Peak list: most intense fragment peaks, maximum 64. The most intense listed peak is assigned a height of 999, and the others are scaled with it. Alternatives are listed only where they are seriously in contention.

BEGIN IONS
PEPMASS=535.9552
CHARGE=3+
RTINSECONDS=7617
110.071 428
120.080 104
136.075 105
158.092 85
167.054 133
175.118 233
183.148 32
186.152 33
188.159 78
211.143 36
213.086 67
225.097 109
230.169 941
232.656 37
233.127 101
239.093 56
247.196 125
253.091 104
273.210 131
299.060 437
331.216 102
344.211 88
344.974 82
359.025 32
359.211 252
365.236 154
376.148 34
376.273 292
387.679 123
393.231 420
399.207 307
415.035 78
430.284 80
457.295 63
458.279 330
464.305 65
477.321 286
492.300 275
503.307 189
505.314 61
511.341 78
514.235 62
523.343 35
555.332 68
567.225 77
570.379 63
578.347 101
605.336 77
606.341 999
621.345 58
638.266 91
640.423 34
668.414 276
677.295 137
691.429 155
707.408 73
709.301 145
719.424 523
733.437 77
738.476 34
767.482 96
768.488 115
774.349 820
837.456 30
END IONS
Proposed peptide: [+229.1629]-YVNLLPYDHSR
How sure: toss-up
Other possibilities: [+229.1629]-YVNILPYDHSR (toss-up)
Mass alone cannot separate the I and L versions.
Neutral mass: 1604.844 Da
Assignments for the leading candidate: 175.118 [y1], 399.207 [y3], 514.235 [y4], 677.295 [y5], 774.349 [y6], 387.679 [y6^2], 393.231 [b1], 492.300 [b2], 606.341 [b3], 719.424 [b4], 158.092 [y1-NH3], 365.236 [a1], 464.305 [a2], 578.347 [a3], 691.429 [a4], 183.148 [internal LP-CO], 211.143 [internal LP], 225.097 [internal HS], 253.091 [internal DH], 376.148 [internal PYD], 110.071 [immonium H], 136.075 [immonium Y], 230.169 [whole tag]

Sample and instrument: The study's record names Mus musculus and Rattus norvegicus. Digestion protease: trypsin. Source instrument: Q Exactive HF.